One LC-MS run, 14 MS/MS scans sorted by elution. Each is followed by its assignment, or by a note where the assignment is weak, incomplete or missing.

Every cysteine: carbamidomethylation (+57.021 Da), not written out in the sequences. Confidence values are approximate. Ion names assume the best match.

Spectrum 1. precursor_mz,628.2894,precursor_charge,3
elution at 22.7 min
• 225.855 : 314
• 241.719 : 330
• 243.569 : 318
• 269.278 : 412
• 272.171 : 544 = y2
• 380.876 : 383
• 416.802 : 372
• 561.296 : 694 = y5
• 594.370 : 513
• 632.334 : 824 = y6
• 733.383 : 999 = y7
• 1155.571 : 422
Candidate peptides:
1. T(+79.97)PASKSPSEGQTATTSPR - 25%
2. TPASKS(+79.97)PSEGQTATTSPR - 20%
3. TPASKSPS(+79.97)EGQTATTSPR - 5%
4. TPAS(+79.97)KSPSEGQTATTSPR - 5%
Positional isomers that this scan does not fully resolve.
Neutral mass: 1881.846 Da

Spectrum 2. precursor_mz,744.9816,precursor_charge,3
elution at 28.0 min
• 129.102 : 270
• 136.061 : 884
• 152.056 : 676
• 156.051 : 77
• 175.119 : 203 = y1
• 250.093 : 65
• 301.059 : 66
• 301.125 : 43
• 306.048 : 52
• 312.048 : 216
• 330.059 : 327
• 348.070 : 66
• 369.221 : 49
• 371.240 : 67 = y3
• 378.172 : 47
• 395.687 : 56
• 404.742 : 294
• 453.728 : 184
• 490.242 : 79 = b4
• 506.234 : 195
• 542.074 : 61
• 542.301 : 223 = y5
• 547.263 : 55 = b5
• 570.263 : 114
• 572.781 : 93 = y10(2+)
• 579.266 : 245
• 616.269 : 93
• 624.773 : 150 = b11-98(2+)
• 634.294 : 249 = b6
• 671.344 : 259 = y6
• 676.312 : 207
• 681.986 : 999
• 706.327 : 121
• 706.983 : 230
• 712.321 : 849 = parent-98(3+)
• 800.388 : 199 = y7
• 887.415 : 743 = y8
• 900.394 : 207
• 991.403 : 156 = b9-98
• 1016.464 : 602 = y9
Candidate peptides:
1. RGFEGSCS(+79.97)QKESEEGNPVR - 90%
2. RGFEGS(+79.97)CSQKESEEGNPVR - 10%
Positional isomers that this scan does not fully resolve.
Formula: C86H138N29O37PS
Calculated monoisotopic mass: 2231.9267 Da
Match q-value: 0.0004
Organism: Homo sapiens
Neutral mass: 2231.923 Da

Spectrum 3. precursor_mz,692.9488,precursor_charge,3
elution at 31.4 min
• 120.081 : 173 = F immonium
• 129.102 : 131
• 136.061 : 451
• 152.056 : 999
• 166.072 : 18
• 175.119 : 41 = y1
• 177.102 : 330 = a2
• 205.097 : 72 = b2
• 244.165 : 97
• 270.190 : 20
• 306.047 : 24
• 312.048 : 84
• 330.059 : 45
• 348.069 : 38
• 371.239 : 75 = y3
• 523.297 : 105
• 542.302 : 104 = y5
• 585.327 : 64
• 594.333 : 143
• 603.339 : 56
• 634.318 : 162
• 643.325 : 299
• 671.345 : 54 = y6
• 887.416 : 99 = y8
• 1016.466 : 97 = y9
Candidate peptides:
1. GFEGS(+79.97)CSQKESEEGNPVR - 45%
2. GFEGSCS(+79.97)QKESEEGNPVR - 40%
Positional isomers that this scan does not fully resolve.
Organism: Homo sapiens
Neutral mass: 2075.825 Da

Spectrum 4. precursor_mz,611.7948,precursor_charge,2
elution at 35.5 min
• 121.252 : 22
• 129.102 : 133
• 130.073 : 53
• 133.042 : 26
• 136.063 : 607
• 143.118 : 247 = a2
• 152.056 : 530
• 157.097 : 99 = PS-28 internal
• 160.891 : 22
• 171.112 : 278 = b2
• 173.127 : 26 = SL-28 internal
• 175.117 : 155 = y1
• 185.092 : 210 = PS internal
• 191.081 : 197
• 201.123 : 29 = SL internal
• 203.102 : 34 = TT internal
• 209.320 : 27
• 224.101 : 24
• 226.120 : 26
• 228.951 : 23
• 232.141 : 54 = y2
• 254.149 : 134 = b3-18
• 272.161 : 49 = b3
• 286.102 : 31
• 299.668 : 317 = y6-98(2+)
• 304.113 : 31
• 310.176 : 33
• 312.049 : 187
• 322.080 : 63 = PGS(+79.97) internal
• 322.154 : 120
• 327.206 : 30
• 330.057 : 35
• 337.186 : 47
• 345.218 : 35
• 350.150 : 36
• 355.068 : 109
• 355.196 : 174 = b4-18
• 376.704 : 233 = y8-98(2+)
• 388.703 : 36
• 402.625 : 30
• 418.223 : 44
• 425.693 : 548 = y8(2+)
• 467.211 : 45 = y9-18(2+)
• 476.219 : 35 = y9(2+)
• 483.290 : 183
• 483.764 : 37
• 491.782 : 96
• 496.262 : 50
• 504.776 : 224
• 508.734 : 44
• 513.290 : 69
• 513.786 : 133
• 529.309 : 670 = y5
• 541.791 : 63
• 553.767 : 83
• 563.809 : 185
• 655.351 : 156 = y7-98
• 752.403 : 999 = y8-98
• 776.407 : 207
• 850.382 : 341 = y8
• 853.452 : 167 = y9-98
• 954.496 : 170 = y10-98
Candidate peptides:
1. VATTPGS(+79.97)PSLGR - 99%
Formula: C48H84N15O20P
Calculated monoisotopic mass: 1221.5755 Da
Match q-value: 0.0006
Organism: Homo sapiens
Neutral mass: 1221.575 Da

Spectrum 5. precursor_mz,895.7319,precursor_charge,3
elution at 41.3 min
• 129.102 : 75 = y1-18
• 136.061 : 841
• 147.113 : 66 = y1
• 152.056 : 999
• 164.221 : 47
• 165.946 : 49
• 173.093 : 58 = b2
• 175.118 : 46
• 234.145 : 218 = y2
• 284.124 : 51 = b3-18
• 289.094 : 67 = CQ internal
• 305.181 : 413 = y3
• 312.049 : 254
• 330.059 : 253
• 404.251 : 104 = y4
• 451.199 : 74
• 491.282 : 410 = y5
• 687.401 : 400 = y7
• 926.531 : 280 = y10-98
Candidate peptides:
1. ATEETGQAQSGQANCQGLS(+79.97)PVSVASK - 90%
Formula: C104H174N33O46PS
Calculated monoisotopic mass: 2684.1749 Da
Organism: Homo sapiens
Neutral mass: 2684.174 Da

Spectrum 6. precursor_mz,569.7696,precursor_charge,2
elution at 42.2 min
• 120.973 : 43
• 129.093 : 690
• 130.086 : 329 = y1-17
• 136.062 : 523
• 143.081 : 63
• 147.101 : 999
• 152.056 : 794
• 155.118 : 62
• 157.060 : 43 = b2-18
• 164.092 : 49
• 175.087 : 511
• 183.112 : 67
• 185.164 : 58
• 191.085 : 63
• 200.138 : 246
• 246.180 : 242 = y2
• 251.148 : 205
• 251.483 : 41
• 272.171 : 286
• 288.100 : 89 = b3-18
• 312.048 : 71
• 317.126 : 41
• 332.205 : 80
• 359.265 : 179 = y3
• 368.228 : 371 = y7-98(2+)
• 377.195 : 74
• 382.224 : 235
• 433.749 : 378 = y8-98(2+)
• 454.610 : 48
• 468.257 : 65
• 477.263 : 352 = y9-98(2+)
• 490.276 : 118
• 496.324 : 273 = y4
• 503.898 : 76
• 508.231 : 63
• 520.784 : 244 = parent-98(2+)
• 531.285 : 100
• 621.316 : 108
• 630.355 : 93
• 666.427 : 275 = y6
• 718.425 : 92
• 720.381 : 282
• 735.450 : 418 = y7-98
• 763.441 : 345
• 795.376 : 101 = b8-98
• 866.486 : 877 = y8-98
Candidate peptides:
1. SSMS(+79.97)GLHLVK - 99%
Formula: C45H80N13O17PS
Calculated monoisotopic mass: 1137.5253 Da
Organism: Homo sapiens
Neutral mass: 1137.525 Da

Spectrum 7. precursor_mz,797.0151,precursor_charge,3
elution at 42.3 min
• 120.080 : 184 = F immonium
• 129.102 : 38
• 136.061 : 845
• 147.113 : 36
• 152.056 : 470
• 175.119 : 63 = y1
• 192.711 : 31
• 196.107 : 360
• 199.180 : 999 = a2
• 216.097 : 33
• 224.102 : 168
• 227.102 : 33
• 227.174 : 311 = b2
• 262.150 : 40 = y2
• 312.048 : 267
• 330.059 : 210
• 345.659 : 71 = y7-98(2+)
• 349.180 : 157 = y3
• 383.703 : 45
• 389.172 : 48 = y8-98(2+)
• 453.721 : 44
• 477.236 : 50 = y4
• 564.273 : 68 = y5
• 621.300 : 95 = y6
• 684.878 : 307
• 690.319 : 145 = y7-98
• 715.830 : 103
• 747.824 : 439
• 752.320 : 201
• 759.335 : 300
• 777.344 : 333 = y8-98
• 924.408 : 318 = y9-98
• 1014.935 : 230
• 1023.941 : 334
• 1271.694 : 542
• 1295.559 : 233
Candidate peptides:
1. LLEGEDAHLSSSQFSS(+79.97)GSQSSR - 80%
2. LLEGEDAHLSSSQFS(+79.97)SGSQSSR - 10%
Positional isomers that this scan does not fully resolve.
Organism: Homo sapiens
Neutral mass: 2388.023 Da

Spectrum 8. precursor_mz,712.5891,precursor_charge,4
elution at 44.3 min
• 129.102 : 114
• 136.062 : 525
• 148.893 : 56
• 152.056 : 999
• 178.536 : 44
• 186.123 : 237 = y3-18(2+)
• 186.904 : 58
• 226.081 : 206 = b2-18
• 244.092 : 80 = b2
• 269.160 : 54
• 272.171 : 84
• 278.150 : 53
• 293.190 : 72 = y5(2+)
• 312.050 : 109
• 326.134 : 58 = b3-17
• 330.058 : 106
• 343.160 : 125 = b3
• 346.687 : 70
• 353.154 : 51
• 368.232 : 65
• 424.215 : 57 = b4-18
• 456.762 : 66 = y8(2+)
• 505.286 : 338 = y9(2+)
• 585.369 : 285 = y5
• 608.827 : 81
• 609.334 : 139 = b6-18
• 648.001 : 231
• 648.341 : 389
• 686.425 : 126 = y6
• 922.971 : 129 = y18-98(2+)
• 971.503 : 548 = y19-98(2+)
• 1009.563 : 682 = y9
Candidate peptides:
1. QDVVGKT(+79.97)PPSTTVGSHS(+79.97)PPETPVLTR - 40%
2. QDVVGKT(+79.97)PPSTTVGS(+79.97)HSPPETPVLTR - 15%
3. QDVVGKT(+79.97)PPS(+79.97)TTVGSHSPPETPVLTR - 10%
4. QDVVGKT(+79.97)PPSTT(+79.97)VGSHSPPETPVLTR - 10%
Positional isomers that this scan does not fully resolve.
Neutral mass: 2846.327 Da

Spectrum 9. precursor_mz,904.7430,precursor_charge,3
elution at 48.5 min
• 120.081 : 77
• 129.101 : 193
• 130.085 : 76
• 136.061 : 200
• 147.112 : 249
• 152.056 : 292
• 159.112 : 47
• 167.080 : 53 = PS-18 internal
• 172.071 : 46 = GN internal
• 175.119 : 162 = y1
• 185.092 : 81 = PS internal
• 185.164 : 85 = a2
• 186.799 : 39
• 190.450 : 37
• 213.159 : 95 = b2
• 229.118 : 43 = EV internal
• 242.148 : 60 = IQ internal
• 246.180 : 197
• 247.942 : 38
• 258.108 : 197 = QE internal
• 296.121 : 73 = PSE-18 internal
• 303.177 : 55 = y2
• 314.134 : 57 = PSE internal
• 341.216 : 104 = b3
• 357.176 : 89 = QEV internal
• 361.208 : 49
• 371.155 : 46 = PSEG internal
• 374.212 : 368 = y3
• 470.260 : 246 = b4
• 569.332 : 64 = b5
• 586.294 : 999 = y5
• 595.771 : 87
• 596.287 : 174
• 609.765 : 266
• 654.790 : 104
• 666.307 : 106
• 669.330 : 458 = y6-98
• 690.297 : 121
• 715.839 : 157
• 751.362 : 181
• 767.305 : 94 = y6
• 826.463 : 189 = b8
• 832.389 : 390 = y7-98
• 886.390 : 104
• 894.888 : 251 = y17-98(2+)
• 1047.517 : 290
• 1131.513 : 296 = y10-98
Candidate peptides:
1. VIQEVSGLPSEGASEGNQYT(+79.97)PDAQR - 99%
Formula: C110H175N32O46P
Calculated monoisotopic mass: 2711.2076 Da
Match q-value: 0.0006
Organism: Homo sapiens
Neutral mass: 2711.207 Da

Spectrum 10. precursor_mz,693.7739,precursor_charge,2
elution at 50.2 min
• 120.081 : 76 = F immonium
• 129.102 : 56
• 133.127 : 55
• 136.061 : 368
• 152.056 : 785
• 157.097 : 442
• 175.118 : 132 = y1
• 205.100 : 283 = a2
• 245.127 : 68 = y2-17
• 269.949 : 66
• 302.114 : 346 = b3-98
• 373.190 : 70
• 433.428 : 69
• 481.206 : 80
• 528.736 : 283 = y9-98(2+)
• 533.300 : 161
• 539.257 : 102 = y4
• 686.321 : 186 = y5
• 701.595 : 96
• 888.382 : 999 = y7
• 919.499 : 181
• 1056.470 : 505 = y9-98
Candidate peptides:
1. TMS(+79.97)VSDFNYSR - 98%
Formula: C55H84N15O23PS
Calculated monoisotopic mass: 1385.5323 Da
Organism: Homo sapiens
Neutral mass: 1385.533 Da

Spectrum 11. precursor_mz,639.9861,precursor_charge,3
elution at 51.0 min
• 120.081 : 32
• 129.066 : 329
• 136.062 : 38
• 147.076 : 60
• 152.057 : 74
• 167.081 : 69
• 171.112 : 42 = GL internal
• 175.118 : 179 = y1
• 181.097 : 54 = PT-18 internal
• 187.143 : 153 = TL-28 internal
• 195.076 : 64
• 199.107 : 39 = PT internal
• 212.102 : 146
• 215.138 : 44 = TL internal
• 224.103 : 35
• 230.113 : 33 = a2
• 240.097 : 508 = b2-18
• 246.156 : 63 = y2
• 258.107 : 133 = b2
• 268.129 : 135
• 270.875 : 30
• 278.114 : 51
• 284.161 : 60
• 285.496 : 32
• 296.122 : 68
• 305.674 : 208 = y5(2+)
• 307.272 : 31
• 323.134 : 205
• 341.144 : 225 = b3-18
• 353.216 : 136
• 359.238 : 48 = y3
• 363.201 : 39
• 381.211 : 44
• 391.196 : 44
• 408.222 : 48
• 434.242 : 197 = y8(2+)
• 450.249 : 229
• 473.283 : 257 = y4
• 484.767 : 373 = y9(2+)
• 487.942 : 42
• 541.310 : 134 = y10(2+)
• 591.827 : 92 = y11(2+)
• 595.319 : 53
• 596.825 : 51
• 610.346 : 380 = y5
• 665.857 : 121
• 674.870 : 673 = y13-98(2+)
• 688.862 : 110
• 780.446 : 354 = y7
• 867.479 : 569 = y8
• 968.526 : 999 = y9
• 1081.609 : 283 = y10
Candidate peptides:
1. EQTLS(+79.97)PTITSGLHNIAR - 99%
Formula: C78H133N24O30P
Calculated monoisotopic mass: 1916.9357 Da
Organism: Homo sapiens
Neutral mass: 1916.936 Da

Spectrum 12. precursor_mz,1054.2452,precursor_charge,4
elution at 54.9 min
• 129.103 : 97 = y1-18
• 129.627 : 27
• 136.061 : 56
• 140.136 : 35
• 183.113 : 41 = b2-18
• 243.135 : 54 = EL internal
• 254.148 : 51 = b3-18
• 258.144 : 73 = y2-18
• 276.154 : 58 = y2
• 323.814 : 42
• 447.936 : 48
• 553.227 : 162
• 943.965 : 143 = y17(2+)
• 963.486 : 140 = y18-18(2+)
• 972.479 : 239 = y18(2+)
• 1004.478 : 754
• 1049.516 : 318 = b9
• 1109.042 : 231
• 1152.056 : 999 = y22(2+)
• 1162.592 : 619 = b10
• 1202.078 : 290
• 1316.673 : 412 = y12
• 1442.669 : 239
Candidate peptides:
1. LSAEYEKVELPS(+79.97)EEQVSGSQGPSEEKPAPLATEVFDEK - 50%
2. LSAEYEKVELPSEEQVS(+79.97)GSQGPSEEKPAPLATEVFDEK - 5%
Positional isomers that this scan does not fully resolve.
Neutral mass: 4212.952 Da

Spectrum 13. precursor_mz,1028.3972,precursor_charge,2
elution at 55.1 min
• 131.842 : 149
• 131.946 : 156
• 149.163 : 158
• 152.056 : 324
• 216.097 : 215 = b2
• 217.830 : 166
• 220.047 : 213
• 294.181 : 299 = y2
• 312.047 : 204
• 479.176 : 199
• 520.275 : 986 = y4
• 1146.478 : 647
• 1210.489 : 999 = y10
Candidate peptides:
1. SQS(+79.97)TTFNPDDM(+15.99)SEPEFK - 35%
2. SQSTT(+79.97)FNPDDM(+15.99)SEPEFK - 30%
3. SQST(+79.97)TFNPDDM(+15.99)SEPEFK - 20%
Positional isomers that this scan does not fully resolve.
Organism: Homo sapiens
Neutral mass: 2054.780 Da

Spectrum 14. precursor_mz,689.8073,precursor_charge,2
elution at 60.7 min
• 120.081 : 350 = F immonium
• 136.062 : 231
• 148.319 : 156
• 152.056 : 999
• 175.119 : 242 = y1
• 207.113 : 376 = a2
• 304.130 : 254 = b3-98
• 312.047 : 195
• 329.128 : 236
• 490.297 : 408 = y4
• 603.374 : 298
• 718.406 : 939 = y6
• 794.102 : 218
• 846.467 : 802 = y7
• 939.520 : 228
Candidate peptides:
1. SFS(+79.97)MQDLTTIR - 55%
2. S(+79.97)FSMQDLTTIR - 45%
Positional isomers that this scan does not fully resolve.
Organism: Homo sapiens
Neutral mass: 1377.600 Da

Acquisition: Species of origin: Homo sapiens. Recorded for this sample: material: cancer cell line. The proteins had been digested by trypsin. For these measurements the instrument was Q Exactive Plus.